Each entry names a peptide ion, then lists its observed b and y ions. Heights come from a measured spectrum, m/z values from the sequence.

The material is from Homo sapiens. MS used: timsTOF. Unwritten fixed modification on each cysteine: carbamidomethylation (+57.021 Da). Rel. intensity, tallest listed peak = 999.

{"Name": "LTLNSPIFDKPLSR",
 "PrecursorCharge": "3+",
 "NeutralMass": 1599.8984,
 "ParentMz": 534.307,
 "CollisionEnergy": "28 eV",
 "peak_list": [[472.288,515,"y4"],[536.811,630,"y9^2+"],[580.327,876,"y10^2+"],[600.383,722,"y5"],[626.351,377,"b6"],[637.349,653,"y11^2+"],[693.891,730,"y12^2+"],[715.410,330,"y6"],[744.414,999,"y13^2+"],[862.478,669,"y7"],[975.562,323,"y8"],[1072.615,569,"y9"],[1159.647,261,"y10"],[1273.690,484,"y11"]]}

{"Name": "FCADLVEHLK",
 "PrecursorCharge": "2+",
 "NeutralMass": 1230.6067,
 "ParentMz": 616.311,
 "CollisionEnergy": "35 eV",
 "peak_list": [[308.106,578,"b2"],[397.256,544,"y3"],[494.170,666,"b4"],[526.298,462,"y4"],[625.367,979,"y5"],[738.451,469,"y6"],[835.365,449,"b7"],[853.478,320,"y7"],[924.515,999,"y8"],[972.424,170,"b8"],[1084.546,306,"y9"]]}

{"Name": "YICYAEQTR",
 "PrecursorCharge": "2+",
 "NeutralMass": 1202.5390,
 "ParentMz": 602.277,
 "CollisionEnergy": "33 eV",
 "peak_list": [[276.167,400,"y2"],[277.155,280,"b2"],[404.225,275,"y3"],[437.185,569,"b3"],[533.268,439,"y4"],[604.305,565,"y5"],[767.368,806,"y6"],[927.399,999,"y7"],[928.387,434,"b7"],[1040.483,434,"y8"]]}

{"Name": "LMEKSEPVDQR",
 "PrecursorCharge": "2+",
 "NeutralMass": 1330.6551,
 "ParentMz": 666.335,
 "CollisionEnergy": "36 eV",
 "peak_list": [[502.269,743,"b4"],[517.273,720,"y4"],[589.301,999,"b5"],[743.368,813,"y6"],[815.397,627,"b7"],[830.400,895,"y7"],[1087.538,743,"y9"]]}

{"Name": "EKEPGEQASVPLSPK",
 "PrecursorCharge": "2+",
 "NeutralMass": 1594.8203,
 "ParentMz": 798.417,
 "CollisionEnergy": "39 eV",
 "peak_list": [[258.145,999,"b2"],[387.187,376,"b3"],[541.334,579,"y5"],[640.403,912,"y6"],[670.304,232,"b6"],[798.363,463,"b7"],[1055.500,391,"b10"],[1209.647,65,"y12"]]}

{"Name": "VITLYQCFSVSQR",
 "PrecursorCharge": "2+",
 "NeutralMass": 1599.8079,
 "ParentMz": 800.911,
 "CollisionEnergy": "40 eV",
 "peak_list": [[314.207,635,"b3"],[427.292,624,"b4"],[489.278,635,"y4"],[576.310,583,"y5"],[723.378,104,"y6"],[883.409,999,"y7"],[1011.468,728,"y8"],[1025.512,437,"b8"],[1174.531,479,"y9"],[1287.615,395,"y10"],[1388.663,260,"y11"]]}

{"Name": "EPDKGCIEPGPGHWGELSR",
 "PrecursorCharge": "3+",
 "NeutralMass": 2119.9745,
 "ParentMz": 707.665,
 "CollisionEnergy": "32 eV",
 "peak_list": [[470.225,370,"b4"],[519.759,693,"y9^2+"],[561.299,387,"y5"],[747.378,999,"y6"],[800.361,403,"b7"],[826.386,660,"y15^2+"],[890.433,427,"y16^2+"],[929.403,379,"b8"],[930.423,443,"b17^2+"],[947.947,685,"y17^2+"],[1095.533,105,"y10"]]}

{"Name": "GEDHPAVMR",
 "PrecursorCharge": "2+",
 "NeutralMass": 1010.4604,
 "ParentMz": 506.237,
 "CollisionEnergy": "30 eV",
 "peak_list": [[306.159,161,"y2"],[405.228,222,"y3"],[439.157,252,"b4"],[476.265,226,"y4"],[573.318,999,"y5"],[607.247,187,"b6"],[706.315,211,"b7"],[710.377,102,"y6"],[825.404,131,"y7"],[837.356,50,"b8"]]}

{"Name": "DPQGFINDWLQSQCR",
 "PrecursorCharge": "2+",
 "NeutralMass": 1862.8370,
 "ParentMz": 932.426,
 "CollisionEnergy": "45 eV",
 "peak_list": [[398.167,737,"b4"],[463.208,999,"y3"],[545.235,874,"b5"],[550.240,849,"y4"],[658.320,612,"b6"],[678.299,637,"y5"],[791.383,262,"y6"],[887.389,325,"b8"],[977.462,812,"y7"],[1073.469,300,"b9"],[1092.489,400,"y8"],[1206.532,312,"y9"],[1314.611,524,"b11"],[1466.685,287,"y11"]]}

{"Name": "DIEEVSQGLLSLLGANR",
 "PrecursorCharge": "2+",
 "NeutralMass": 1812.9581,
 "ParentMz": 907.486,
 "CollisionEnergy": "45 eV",
 "peak_list": [[358.161,531,"b3"],[417.220,999,"y4"],[487.203,656,"b4"],[530.305,822,"y5"],[586.272,884,"b5"],[643.389,229,"y6"],[673.304,364,"b6"],[730.421,635,"y7"],[843.505,458,"y8"],[858.384,603,"b8"],[971.468,343,"b9"],[1013.610,500,"y10"],[1141.669,364,"y11"],[1228.701,239,"y12"]]}

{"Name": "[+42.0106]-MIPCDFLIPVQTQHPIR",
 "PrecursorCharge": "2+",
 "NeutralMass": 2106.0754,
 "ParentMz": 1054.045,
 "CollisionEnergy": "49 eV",
 "peak_list": [[544.226,90,"b4"],[650.373,792,"y5"],[659.253,999,"b5"],[806.321,711,"b6"],[919.405,396,"b7"],[978.548,486,"y8"],[1032.489,846,"b8"],[1075.601,378,"y9"]]}

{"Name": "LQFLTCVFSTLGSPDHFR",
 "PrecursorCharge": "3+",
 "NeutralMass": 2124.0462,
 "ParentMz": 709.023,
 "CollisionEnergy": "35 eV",
 "peak_list": [[671.326,513,"y5"],[761.859,637,"y13^2+"],[812.383,796,"y14^2+"],[815.379,239,"y7"],[868.925,999,"y15^2+"],[928.464,460,"y8"],[942.459,433,"y16^2+"],[1116.543,300,"y10"],[1263.612,318,"y11"]]}